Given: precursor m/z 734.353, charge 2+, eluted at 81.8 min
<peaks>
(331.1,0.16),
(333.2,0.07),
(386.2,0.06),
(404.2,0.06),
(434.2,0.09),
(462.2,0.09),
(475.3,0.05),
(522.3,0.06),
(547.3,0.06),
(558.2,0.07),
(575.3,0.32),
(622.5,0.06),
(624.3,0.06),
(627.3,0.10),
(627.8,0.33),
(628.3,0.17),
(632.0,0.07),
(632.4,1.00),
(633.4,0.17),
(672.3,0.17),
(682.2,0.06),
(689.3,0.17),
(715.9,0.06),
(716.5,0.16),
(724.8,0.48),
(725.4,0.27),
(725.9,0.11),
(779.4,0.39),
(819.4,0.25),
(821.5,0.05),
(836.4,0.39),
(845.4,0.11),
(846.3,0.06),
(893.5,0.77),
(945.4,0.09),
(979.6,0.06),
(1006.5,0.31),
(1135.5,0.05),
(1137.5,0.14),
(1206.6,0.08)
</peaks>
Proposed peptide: MAQMLNFPTTASR - almost certain, 99%
PTMs: none
Share of listed intensity explained: 70%
Bond coverage: 8 of 12
Source protein: Eukaryotic translation initiation factor 3 subunit A (AB1Y20_015703, A0AB34JZA6)
Residues: 360-372
Precursor neutral mass: 1466.691 Da
Stretches of unproven order: M1-Q3, P8-T9, S12-R13
What each peak is: 333.2 is y3, 434.2 is y4, 632.4 is y6, 779.4 is y7, 893.5 is y8, 1006.5 is y9, 1137.5 is y10, 331.1 is b3, 462.2 is b4, 575.3 is b5, 689.3 is b6, 836.4 is b7, 1135.5 is b10, 1206.6 is b11, 624.3 is y11-H2O++, 558.2 is b5-NH3, 672.3 is b6-NH3, 819.4 is b7-NH3, 547.3 is a5, 725.4 is parent-H2O++, 633.4 is y6 M+1

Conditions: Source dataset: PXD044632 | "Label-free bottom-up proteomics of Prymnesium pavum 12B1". Source species: Prymnesium parvum. Conditions of this sample: strain: 12B1; material: lyophilized cell pellet; extract: tryptic peptides (urea/SDS lysate). Protein digestion was performed with trypsin. Instrument: Orbitrap Fusion (fragmentation by CID). The fragment scans are low resolution (about ±0.5 m/z).